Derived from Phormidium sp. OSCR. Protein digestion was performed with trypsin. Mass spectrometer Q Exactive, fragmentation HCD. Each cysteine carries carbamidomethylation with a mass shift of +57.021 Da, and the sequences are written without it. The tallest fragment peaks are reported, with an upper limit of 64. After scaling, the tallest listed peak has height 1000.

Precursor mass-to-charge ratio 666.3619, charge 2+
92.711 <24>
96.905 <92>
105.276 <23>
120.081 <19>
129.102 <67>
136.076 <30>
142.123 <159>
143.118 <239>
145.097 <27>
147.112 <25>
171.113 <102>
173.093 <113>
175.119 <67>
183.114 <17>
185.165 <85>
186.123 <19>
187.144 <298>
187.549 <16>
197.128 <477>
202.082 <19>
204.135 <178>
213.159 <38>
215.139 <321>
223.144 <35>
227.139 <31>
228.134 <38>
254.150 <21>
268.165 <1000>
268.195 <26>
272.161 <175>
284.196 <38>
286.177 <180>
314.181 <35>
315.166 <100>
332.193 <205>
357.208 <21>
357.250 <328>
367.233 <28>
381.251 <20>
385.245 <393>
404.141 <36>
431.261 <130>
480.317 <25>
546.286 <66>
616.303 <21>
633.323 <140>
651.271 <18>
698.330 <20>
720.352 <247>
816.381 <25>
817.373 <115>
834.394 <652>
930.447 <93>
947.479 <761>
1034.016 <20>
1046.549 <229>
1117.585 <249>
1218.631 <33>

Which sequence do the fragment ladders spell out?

The precursor ion at m/z 666.3619 carries charge 2+, so its neutral mass is 1330.709 Da.

Stepping through the y ions from the C-terminus, beginning from water plus a proton (19.018):
y1 147.112: +128.094 = K
y2 204.135: +57.023 = G
y3 332.193: +128.058 = Q
y4 431.261: +99.068 = V
y5 546.286: +115.025 = D
y6 633.323: +87.037 = S
y7 720.352: +87.029 = S
y8 834.394: +114.042 = N
y9 947.479: +113.085 = L/I
y10 1046.549: +99.070 = V
y11 1117.585: +71.036 = A
y12 1218.631: +101.046 = T
What remains between the final y ion and the whole peptide (MH+)? 113.09 = L/I

From a start of one proton (1.007), the b ions read from the N-terminal end:
b2 215.139: +214.132 = a gap (could be L/I + T, in either order)
b3 286.177: +71.038 = A
b4 385.245: +99.068 = V

With a calculated mass of 1330.709 Da, ITAVINSSDVQGK is the matched peptide. The masses do not tell L from I, so that choice is not read from the ladders.

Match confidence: high, 99%
Peak identities:
y1-H2O: 129.102
internal AV-CO: 143.118
internal TA-CO: 145.097
y1: 147.112
internal AV: 171.113
internal TA: 173.093
internal VI-CO: 185.165
y2-H2O: 186.123
a2: 187.144
b2-H2O: 197.128
internal NS: 202.082
y2: 204.135
internal VI: 213.159
b2: 215.139
internal IN: 228.134
internal TAV-H2O: 254.150
b3-H2O: 268.165
internal TAV: 272.161
internal AVI: 284.196
b3: 286.177
y3-H2O: 314.181
y3-NH3: 315.166
y3: 332.193
a4: 357.250
b4-H2O: 367.233
b4: 385.245
internal NSSD: 404.141
y4: 431.261
b5-H2O: 480.317
y5: 546.286
y6: 633.323
y7: 720.352
y8-H2O: 816.381
y8-NH3: 817.373
y8: 834.394
y9-NH3: 930.447
y9: 947.479
y10: 1046.549
y11: 1117.585
y12: 1218.631